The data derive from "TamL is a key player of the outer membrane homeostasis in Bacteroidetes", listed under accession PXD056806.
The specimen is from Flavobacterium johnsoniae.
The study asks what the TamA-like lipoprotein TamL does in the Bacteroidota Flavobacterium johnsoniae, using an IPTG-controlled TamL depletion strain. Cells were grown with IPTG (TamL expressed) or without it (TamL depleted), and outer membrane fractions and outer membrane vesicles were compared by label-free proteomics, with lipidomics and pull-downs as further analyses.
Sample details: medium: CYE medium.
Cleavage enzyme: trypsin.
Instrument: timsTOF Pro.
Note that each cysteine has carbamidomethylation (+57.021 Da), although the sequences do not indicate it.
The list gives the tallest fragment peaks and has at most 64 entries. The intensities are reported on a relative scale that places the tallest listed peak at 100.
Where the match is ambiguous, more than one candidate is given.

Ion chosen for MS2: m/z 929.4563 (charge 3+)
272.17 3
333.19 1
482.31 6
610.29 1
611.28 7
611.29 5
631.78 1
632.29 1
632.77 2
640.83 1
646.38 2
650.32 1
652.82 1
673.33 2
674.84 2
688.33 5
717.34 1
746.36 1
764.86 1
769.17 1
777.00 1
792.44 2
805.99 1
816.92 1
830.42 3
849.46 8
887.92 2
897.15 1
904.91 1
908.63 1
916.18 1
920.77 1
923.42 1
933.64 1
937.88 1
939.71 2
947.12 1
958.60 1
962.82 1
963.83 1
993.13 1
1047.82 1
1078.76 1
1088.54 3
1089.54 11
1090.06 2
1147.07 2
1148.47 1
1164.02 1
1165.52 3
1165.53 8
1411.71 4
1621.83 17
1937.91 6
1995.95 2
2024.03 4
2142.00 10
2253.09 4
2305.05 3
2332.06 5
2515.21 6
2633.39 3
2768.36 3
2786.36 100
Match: YKGFDPGASNGAPIGGGIDYGFYPIPR 0.90
Mods: none
Calculated monoisotopic mass: 2785.3500 Da
Precursor mass error: -1.1 ppm
Share of listed intensity explained: 68%
Cleavages seen: 11 of 26
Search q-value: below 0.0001
Measured neutral mass: 2785.347 Da
Order not fixed by the main ion series: Y1-D5, P6-S9, N10-A12, P13-I14, G15-I18, P24-I25, P26-R27
Identified fragments: 2786.36 [parent] | 1621.83 [y15] | 2142.00 [b22] | 1165.53 [b12] | 849.46 [y7] | 1937.91 [b20] | 482.31 [y4] | 2515.21 [b25] | 611.29 [b5] | 688.33 [b14++] | 1411.71 [y13] | 830.42 [b18++] | 272.17 [y2] | 2305.05 [b23] | 1088.54 [y22++] | 792.44 [y6] | 887.92 [b19++] | 923.42 [b9] | 764.86 [b17-H2O++]